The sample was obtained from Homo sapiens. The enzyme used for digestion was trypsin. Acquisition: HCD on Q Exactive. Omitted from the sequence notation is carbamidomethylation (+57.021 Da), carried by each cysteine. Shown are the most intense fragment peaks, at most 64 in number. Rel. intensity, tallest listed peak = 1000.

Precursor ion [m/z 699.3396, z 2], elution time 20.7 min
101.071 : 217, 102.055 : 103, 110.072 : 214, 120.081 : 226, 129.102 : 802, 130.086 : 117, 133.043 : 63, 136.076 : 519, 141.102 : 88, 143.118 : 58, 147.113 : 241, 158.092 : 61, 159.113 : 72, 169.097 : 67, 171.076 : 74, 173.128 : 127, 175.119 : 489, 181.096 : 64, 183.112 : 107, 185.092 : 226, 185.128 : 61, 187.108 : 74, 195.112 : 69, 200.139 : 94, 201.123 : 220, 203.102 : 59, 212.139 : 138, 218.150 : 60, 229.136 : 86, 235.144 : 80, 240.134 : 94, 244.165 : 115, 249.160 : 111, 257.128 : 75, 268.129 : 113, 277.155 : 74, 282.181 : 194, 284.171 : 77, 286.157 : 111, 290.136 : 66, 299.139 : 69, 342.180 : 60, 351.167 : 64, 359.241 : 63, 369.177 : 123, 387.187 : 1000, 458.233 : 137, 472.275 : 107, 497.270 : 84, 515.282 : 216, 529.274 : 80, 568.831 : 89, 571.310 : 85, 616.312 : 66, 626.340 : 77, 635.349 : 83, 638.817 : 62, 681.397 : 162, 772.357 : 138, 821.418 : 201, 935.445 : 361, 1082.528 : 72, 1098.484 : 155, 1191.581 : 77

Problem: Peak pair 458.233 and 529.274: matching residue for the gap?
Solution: Subtraction gives 71.041, which matches the residue mass of alanine (A) (71.037).

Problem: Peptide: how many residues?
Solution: The peptide has 12 residues.

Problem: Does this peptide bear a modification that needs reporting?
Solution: No, none to report.

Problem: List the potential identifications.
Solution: ISVYYNEASSHK, 0.99

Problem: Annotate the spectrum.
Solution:
ion	m/z
y1-18	129.102
Imm-Y	136.076
y1	147.113
b2	201.123
Imm-H	110.072
b3-18	282.181
y9	1098.484
y7	772.357
y4	458.233
a2	173.128
y1-17	130.086
b2-18	183.112
Imm-E	102.055
y5	529.274
y2	284.171

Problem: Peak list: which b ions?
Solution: b2.

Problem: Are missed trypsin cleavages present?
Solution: Zero missed sites.